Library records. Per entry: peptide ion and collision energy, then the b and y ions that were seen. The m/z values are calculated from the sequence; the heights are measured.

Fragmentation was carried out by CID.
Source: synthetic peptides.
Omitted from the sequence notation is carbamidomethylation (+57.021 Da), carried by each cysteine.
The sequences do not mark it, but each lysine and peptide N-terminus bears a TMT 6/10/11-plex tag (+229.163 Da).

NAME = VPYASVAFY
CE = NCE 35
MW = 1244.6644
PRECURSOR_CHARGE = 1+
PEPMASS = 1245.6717
#m/z	Rel. Int.	ion
589.355	140	b(3)
660.392	150	b(4)
747.424	250	b(5)
846.492	410	b(6)
917.529	999	b(7)
1064.598	749	b(8)
$$$$

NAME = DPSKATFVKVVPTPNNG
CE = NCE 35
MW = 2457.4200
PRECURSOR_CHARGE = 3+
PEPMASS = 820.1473
#m/z	Rel. Int.	ion
345.197	40	b(1)
401.178	100	y(4)
502.226	10	y(5)
529.282	10	b(3)
599.278	130	y(6)
603.350	20	b(7)²⁺
627.374	10	y(10)²⁺
652.884	40	b(8)²⁺
698.347	50	y(7)
751.432	30	y(12)²⁺
786.951	40	y(13)²⁺
797.415	10	y(8)
831.513	60	b(9)²⁺
881.048	290	b(10)²⁺
886.540	10	b(4)
930.582	999	b(11)²⁺
957.577	10	b(5)
979.108	10	b(12)²⁺
1029.632	250	b(13)²⁺
1057.622	80	y(16)²⁺
1058.625	20	b(6)
1135.180	20	b(15)²⁺
1154.673	10	y(9)
$$$$

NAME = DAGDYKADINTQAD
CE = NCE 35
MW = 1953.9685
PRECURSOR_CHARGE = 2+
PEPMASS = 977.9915
#m/z	Rel. Int.	ion
345.197	90	b(1)
416.234	40	b(2)
434.188	10	y(4)
473.256	20	b(3)
588.283	470	b(4)
590.324	60	b(7)²⁺
647.838	999	b(8)²⁺
661.315	20	y(6)
704.380	110	b(9)²⁺
751.346	30	b(5)
761.401	330	b(10)²⁺
770.378	20	y(12)²⁺
811.925	210	b(11)²⁺
875.954	709	b(12)²⁺
911.473	699	b(13)²⁺
1108.604	70	b(6)
1179.641	50	b(7)
1204.637	30	y(9)
1294.668	190	b(8)
1367.700	310	y(10)
1407.752	50	b(9)
1521.795	30	b(10)
1539.749	20	y(12)
1610.786	80	y(13)
1622.843	10	b(11)
$$$$

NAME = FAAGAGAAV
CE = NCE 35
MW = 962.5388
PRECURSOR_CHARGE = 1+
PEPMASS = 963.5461
#m/z	Rel. Int.	ion
377.239	120	b(1)
448.276	210	b(2)
519.313	240	b(3)
576.334	270	b(4)
587.315	30	y(8)
647.371	330	b(5)
704.393	539	b(6)
775.430	999	b(7)
846.467	929	b(8)
$$$$

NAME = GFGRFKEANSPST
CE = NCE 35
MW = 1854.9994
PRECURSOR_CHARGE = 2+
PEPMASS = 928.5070
#m/z	Rel. Int.	ion
287.192	20	b(1)
304.150	40	y(3)
391.182	10	y(4)
434.260	40	b(2)
491.282	20	b(3)
505.225	10	y(5)
576.262	170	y(6)
605.319	100	y(9)²⁺
640.879	859	b(7)²⁺
647.383	110	b(4)
676.398	160	b(8)²⁺
683.370	30	y(10)²⁺
705.305	20	y(7)
711.881	60	y(11)²⁺
733.419	999	b(9)²⁺
776.935	839	b(10)²⁺
785.415	150	y(12)²⁺
794.451	120	b(5)
825.462	170	b(11)²⁺
868.978	959	b(12)²⁺
1062.563	80	y(8)
1151.709	70	b(6)
1209.631	100	y(9)
1280.752	90	b(7)
1351.789	60	b(8)
1365.732	20	y(10)
1422.754	30	y(11)
1465.832	70	b(9)
1552.864	70	b(10)
1569.822	10	y(12)
$$$$

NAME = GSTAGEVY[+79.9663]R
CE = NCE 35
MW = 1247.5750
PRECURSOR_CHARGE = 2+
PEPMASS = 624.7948
#m/z	Rel. Int.	ion
175.119	20	y(1)
287.192	70	b(1)
323.633	10	y(4)²⁺
352.144	10	y(5)²⁺
374.224	130	b(2)
418.149	230	y(2)
438.187	30	y(7)²⁺
475.271	130	b(3)
481.703	60	y(8)²⁺
517.217	490	y(3)
546.308	320	b(4)
603.330	999	b(5)
646.260	30	y(4)
703.281	210	y(5)
732.373	649	b(6)
774.318	160	y(6)
831.441	410	b(7)
875.366	110	y(7)
962.398	100	y(8)
1074.471	290	b(8)
$$$$

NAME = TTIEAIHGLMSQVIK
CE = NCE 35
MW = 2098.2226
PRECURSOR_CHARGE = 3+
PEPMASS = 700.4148
#m/z	Rel. Int.	ion
331.218	20	b(1)
376.276	380	y(1)
432.266	10	b(2)
489.360	779	y(2)
498.290	300	b(7)²⁺
526.801	729	b(8)²⁺
545.350	30	b(3)
583.343	420	b(9)²⁺
588.428	370	y(3)
621.366	240	y(9)²⁺
648.863	589	b(10)²⁺
674.392	140	b(4)
677.908	30	y(10)²⁺
692.379	50	b(11)²⁺
713.426	30	y(11)²⁺
716.487	160	y(4)
745.429	150	b(5)
756.408	230	b(12)²⁺
777.947	50	y(12)²⁺
803.519	430	y(5)
805.942	999	b(13)²⁺
834.489	20	y(13)²⁺
858.513	350	b(6)
862.484	380	b(14)²⁺
885.013	20	y(14)²⁺
934.559	220	y(6)
995.572	70	b(7)
1047.643	50	y(7)
1104.665	140	y(8)
1165.678	10	b(9)
1241.724	20	y(9)
$$$$

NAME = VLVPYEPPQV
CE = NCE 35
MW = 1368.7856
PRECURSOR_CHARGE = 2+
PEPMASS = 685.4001
#m/z	Rel. Int.	ion
343.198	50	y(3)
440.250	929	y(4)
442.323	10	b(2)
541.391	330	b(3)
569.293	70	y(5)
801.507	100	b(5)
829.409	290	y(7)
930.550	999	b(6)
1027.603	30	b(7)
$$$$

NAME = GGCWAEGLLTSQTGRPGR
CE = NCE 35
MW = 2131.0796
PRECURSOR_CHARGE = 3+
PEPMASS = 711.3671
#m/z	Rel. Int.	ion
271.662	21	y(5)²⁺
287.192	21	b(1)
329.193	147	y(3)
344.213	32	b(2)
386.215	42	y(7)²⁺
429.731	53	y(8)²⁺
480.254	32	y(9)²⁺
485.294	32	y(4)
504.244	74	b(3)
536.797	53	y(10)²⁺
542.316	42	y(5)
593.339	53	y(11)²⁺
621.849	452	y(12)²⁺
643.363	95	y(6)
686.371	126	y(13)²⁺
690.323	999	b(4)
721.889	42	y(14)²⁺
761.360	137	b(5)
771.422	84	y(7)
814.929	53	y(15)²⁺
858.454	74	y(8)
890.403	231	b(6)
894.944	84	y(16)²⁺
902.454	273	b(15)²⁺
923.455	84	y(17)²⁺
947.424	273	b(7)
950.980	74	b(16)²⁺
959.502	42	y(9)
979.491	315	b(17)²⁺
1060.508	189	b(8)
1173.592	53	b(9)
1274.640	42	b(10)
1371.734	11	y(13)
1489.731	11	b(12)
$$$$

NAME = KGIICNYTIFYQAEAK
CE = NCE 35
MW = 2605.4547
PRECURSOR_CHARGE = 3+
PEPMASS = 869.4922
#m/z	Rel. Int.	ion
376.276	322	y(1)
379.270	48	b(3)²⁺
435.812	16	b(4)²⁺
447.313	274	y(2)
515.828	64	b(5)²⁺
543.295	48	y(7)²⁺
572.849	145	b(6)²⁺
576.355	274	y(3)
587.428	48	b(1)
599.837	48	y(8)²⁺
644.450	32	b(2)
647.393	516	y(4)
650.361	32	y(9)²⁺
654.381	290	b(7)²⁺
704.905	532	b(8)²⁺
731.893	48	y(10)²⁺
757.534	274	b(3)
761.447	999	b(9)²⁺
775.451	306	y(5)
788.914	32	y(11)²⁺
834.981	693	b(10)²⁺
870.618	16	b(4)
916.513	451	b(11)²⁺
925.471	274	y(13)²⁺
938.514	387	y(6)
980.542	774	b(12)²⁺
982.013	354	y(14)²⁺
1010.524	129	y(15)²⁺
1016.061	403	b(13)²⁺
1030.648	16	b(5)
1080.582	354	b(14)²⁺
1085.583	451	y(7)
1116.100	129	b(15)²⁺
1144.691	32	b(6)
1198.667	97	y(8)
1299.715	81	y(9)
1307.755	48	b(7)
1408.802	32	b(8)
1462.778	16	y(10)
1521.886	48	b(9)
1668.955	32	b(10)
$$$$

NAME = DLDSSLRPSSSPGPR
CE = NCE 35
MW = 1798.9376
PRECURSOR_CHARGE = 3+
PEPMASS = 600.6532
#m/z	Rel. Int.	ion
272.172	10	y(2)
345.197	60	b(1)
392.701	40	y(8)²⁺
426.246	70	y(4)
458.281	30	b(2)
470.752	30	y(9)²⁺
508.782	230	b(7)²⁺
513.278	30	y(5)
527.294	30	y(10)²⁺
557.309	10	b(8)²⁺
570.810	30	y(11)²⁺
573.308	809	b(3)
614.326	999	y(12)²⁺
644.341	20	b(10)²⁺
660.340	40	b(4)
671.839	60	y(13)²⁺
687.342	130	y(7)
728.381	180	y(14)²⁺
736.383	20	b(12)²⁺
747.372	110	b(5)
764.894	160	b(13)²⁺
784.395	410	y(8)
813.420	90	b(14)²⁺
860.456	40	b(6)
$$$$

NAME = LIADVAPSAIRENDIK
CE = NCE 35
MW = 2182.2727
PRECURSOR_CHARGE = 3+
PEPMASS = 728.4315
#m/z	Rel. Int.	ion
343.254	130	b(1)
376.276	90	y(1)
456.338	90	b(2)
489.360	529	y(2)
527.375	50	b(3)
594.351	10	y(8)²⁺
604.387	30	y(3)
637.867	10	y(9)²⁺
642.402	410	b(4)
668.911	60	b(11)²⁺
686.393	70	y(10)²⁺
718.430	30	y(4)
733.432	10	b(12)²⁺
741.471	90	b(5)
771.446	689	y(12)²⁺
790.454	10	b(13)²⁺
812.508	210	b(6)
828.960	50	y(13)²⁺
847.967	999	b(14)²⁺
864.478	240	y(14)²⁺
904.509	40	b(15)²⁺
921.020	310	y(15)²⁺
996.593	20	b(8)
1067.630	20	b(9)
1180.714	10	b(10)
1371.779	20	y(10)
$$$$